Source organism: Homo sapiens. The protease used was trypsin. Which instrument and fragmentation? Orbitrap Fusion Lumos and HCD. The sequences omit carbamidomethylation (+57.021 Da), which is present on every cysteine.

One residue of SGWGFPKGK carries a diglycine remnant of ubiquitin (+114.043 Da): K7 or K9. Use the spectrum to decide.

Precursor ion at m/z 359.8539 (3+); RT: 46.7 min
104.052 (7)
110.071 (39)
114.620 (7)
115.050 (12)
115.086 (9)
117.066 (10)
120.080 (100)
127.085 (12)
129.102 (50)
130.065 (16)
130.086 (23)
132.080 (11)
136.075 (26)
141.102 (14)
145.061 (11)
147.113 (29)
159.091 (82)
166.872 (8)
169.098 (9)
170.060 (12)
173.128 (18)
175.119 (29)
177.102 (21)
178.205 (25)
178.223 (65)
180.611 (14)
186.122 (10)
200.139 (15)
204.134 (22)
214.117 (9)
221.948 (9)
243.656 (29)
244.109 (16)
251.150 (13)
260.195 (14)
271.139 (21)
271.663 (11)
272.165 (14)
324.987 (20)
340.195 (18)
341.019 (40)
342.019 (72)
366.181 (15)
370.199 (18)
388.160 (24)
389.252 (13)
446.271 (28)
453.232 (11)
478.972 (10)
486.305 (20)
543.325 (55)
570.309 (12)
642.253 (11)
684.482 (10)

The modification must be on K7, not on K9, to fit y1 at 147.113 and y2 at 204.134. Site = K7; peptide = SGWGFPK(gg)GK.

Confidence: firm, 99%
Ions assigned: 117.066 = a2, 120.080 = F immonium, 129.102 = y1-H2O, 130.086 = y1-NH3, 145.061 = b2, 147.113 = y1, 159.091 = W immonium, 186.122 = y2-H2O, 204.134 = y2, 272.165 = y4 2+, 388.160 = b4, 446.271 = y3, 543.325 = y4